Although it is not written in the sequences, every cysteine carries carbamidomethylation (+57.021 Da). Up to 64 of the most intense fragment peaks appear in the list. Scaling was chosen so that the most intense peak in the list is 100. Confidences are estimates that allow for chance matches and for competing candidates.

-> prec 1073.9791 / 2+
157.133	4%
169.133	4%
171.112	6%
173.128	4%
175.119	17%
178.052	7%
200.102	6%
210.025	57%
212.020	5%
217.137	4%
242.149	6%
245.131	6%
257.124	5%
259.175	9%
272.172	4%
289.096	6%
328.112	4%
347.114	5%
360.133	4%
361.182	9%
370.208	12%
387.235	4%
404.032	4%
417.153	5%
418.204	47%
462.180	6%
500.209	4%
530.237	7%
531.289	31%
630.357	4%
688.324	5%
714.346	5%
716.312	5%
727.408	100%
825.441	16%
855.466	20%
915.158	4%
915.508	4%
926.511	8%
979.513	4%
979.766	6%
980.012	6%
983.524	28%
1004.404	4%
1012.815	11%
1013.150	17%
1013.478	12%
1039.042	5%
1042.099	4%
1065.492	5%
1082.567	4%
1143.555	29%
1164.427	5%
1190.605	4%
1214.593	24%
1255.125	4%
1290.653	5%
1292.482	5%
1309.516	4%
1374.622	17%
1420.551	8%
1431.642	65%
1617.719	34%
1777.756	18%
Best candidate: LGAQCWGCACGAQPVLGGER (secure)
Modifications: only the fixed ones; Molecular formula: C88H139N29O28S3; Precursor error: -3.3 ppm; From protein: Nuclear receptor subfamily 0 group B member 1 (Nr0b1, Q61066); Species: Mus musculus; Observed mass: 2145.944 Da; Residues whose order the peaks leave open: L1-G2, G18-E19
Annotated peaks: [(171.112, "b2"), (175.119, "y1"), (200.102, "internal-AQ"), (242.149, "b3"), (257.124, "internal-GAQ"), (289.096, "internal-QC"), (347.114, "internal-CW"), (360.133, "internal-AQC"), (361.182, "y3"), (370.208, "b4"), (417.153, "internal-GAQC"), (418.204, "y4"), (530.237, "b5"), (531.289, "y5"), (630.357, "y6"), (688.324, "a6"), (716.312, "b6"), (727.408, "y7"), (855.466, "y8"), (926.511, "y9"), (983.524, "y10"), (1004.404, "b9"), (1143.555, "y11"), (1164.427, "b10"), (1214.593, "y12"), (1374.622, "y13"), (1420.551, "b13"), (1431.642, "y14"), (1617.719, "y15"), (1777.756, "y16")]

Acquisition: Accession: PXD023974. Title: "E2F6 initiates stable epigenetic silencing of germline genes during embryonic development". organism=Mus musculus. MS/MS acquired on Q Exactive Plus.